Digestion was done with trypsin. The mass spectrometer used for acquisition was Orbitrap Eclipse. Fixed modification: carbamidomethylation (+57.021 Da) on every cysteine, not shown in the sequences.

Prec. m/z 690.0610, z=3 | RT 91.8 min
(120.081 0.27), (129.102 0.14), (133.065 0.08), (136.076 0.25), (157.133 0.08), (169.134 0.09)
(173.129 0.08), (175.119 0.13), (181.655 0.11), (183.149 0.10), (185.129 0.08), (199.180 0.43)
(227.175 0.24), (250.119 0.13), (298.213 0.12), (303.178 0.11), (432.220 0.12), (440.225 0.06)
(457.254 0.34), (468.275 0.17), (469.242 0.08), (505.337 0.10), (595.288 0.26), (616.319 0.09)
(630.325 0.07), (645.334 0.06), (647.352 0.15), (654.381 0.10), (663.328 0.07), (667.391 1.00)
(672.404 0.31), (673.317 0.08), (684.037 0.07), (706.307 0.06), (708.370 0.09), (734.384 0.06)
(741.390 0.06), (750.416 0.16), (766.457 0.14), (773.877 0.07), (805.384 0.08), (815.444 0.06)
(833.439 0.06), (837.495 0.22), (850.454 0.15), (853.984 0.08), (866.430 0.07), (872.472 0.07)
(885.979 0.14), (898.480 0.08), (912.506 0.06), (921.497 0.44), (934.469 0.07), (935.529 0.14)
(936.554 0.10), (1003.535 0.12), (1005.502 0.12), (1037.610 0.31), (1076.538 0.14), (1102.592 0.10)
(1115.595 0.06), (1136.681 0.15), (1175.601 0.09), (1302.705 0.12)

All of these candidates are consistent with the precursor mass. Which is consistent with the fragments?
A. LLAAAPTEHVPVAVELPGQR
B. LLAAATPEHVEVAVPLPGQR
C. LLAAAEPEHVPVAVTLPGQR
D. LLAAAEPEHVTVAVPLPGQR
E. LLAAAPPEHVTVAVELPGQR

D fits best.

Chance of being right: 90%
Fragment assignments: 157.133 is int LA-28, 175.119 is y1, 185.129 is int LA, 199.180 is a2, 227.175 is b2, 298.213 is b3, 303.178 is y2, 440.225 is y4-17, 457.254 is y4, 667.391 is y6, 750.416 is y14(2+), 766.457 is y7, 837.495 is y8, 850.454 is y16(2+), 885.979 is y17(2+), 921.497 is y18(2+), 936.554 is y9, 1037.610 is y10, 1136.681 is y11, 1302.705 is b13